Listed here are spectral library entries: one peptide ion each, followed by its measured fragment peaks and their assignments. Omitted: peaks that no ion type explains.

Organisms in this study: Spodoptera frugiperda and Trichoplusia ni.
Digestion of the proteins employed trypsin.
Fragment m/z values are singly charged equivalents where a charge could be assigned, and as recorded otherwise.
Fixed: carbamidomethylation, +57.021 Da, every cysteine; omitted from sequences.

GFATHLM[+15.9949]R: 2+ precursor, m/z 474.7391
120.081/31.0 [immonium F]  175.120/10.6 [y1]  177.103/100.0 [a2]  205.098/58.7 [b2]  258.156/11.1 [y2-64]
276.136/17.8 [b3]  371.240/25.0 [y3-64]  435.238/21.9 [y3]  508.300/64.8 [y4-64]  572.299/39.9 [y4]
609.349/82.6 [y5-64]  673.344/45.9 [y5]  680.384/98.1 [y6-64]  744.384/52.7 [y6]  948.474/29.0 [precursor]
Confidence in the match: firm, 99%

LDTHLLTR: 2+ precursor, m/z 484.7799
175.119/13.3 [y1]  201.124/9.2 [a2]  211.119/3.5 [int TH-28]  229.119/16.8 [b2]  239.114/16.2 [int TH]
251.150/4.1 [int HL]  259.140/3.4 [y2-17]  276.167/9.8 [y2]  352.199/6.8 [int THL]  354.140/4.1 [int DTH]
389.251/42.9 [y3]  439.231/10.0 [a4]  449.215/2.9 [b4-18]  467.224/12.4 [b4]  502.335/91.5 [y4]
552.315/4.6 [a5]  580.309/9.0 [b5]  639.395/99.2 [y5]  722.429/11.2 [y6-18]  740.443/100.0 [y6]
837.457/11.7 [y7-18]  855.470/73.9 [y7]  968.553/61.8 [precursor]
Confidence in the match: firm, 99%

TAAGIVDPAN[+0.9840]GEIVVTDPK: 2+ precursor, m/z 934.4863
145.098/6.0 [a2]  171.113/5.3 [int GI]  173.092/13.1 [b2]  242.150/8.4 [int AGI]  244.130/7.4 [b3]
244.166/32.6 [y2]  283.140/11.3 [b4-18]  301.151/44.4 [b4]  386.240/29.1 [a5]  396.225/16.1 [b5-18]
414.235/25.4 [b5]  460.240/8.7 [y4]  470.189/10.2 [int PAN[+0.9840]GE]  559.309/14.6 [y5]  583.273/12.8 [int PAN[+0.9840]GEI]
658.378/10.6 [y6]  771.463/5.8 [y7]  957.527/22.1 [y9]  1072.554/31.8 [y10]  1143.591/9.8 [y11]
1240.644/100.0 [y12]  1355.671/33.3 [y13]  1454.738/23.3 [y14]
Confidence in the match: firm, 99%

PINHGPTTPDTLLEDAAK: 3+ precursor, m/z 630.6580
147.113/11.5 [y1]  183.150/17.9 [a2]  185.093/9.9 [int PD-28]  213.088/28.6 [int PD]  218.151/12.4 [y2]
289.188/21.2 [y3]  296.125/15.8 [int TPD-18]  314.135/28.5 [int TPD]  325.188/10.0 [b3]  350.183/22.1 [b7-18^2]
358.162/9.1 [int LED]  404.216/26.1 [y4]  427.220/10.3 [int PDTL]  434.252/14.7 [a4]  462.249/17.6 [b4]
519.269/48.8 [b5]  533.258/47.2 [y5]  646.343/93.6 [y6]  689.376/8.6 [a7]  699.357/24.8 [b7-18]
717.370/15.8 [b7]  759.428/38.1 [y7]  774.394/12.2 [y15-18^2]  790.424/14.1 [a8]  800.405/68.2 [b8-18]
818.417/31.7 [b8]  860.475/53.9 [y8]  957.491/11.7 [y9-18]  975.502/54.2 [y9]  1054.546/27.7 [y10-18]
1072.555/100.0 [y10]  1113.536/27.4 [b11-18]  1131.547/18.1 [b11]  1565.777/13.3 [y15]
Confidence in the match: firm, 99%